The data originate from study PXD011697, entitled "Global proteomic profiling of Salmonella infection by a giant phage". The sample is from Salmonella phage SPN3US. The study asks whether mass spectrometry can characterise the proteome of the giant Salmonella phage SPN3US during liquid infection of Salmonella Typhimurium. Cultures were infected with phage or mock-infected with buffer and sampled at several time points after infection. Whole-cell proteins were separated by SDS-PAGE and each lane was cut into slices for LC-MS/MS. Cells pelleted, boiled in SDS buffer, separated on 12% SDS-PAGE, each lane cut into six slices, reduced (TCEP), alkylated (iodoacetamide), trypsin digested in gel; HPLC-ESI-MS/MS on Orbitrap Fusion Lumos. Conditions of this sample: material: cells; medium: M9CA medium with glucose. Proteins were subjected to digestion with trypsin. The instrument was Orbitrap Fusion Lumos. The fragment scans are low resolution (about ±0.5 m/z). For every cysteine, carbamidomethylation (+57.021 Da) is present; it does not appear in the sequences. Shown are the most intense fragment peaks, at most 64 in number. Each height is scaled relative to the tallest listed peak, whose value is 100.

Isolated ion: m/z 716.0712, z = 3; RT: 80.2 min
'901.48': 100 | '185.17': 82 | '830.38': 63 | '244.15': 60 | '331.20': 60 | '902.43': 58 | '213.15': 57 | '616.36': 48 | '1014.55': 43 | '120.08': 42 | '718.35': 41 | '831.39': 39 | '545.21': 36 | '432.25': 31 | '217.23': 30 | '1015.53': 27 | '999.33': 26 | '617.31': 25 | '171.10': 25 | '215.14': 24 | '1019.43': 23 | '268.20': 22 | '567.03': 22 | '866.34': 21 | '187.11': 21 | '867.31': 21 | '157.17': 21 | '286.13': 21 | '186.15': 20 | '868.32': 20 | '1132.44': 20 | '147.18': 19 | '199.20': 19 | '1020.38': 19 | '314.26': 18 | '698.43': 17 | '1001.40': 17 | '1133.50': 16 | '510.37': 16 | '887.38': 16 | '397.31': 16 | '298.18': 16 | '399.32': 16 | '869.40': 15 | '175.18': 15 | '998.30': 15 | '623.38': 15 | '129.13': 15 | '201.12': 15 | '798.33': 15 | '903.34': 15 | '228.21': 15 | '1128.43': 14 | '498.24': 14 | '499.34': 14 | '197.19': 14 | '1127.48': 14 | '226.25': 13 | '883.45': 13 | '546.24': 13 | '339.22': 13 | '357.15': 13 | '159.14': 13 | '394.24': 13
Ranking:
#1 VLTTTSGSSANLLALTALTSPK: 99%
Theoretical neutral mass: 2145.1893 Da
Mass error: +1.2 ppm
Measured neutral mass: 2145.192 Da
Explained peaks: 147.18: y1, 244.15: y2, 331.20: y3, 432.25: y4, 545.21: y5, 616.36: y6, 830.38: y8, 901.48: y9, 1014.55: y10, 866.34: y18²⁺, 213.15: b2, 314.26: b3, 1019.43: b11, 510.37: b11²⁺, 567.03: b12²⁺, 623.38: b13²⁺, 883.45: y9-H2O, 397.31: b4-H2O, 498.24: b5-H2O, 887.38: b10-H2O, 185.17: a2, 286.13: a3, 546.24: y5 isotope, 617.31: y6 isotope, 831.39: y8 isotope, 902.43: y9 isotope, 1015.53: y10 isotope, 1020.38: b11 isotope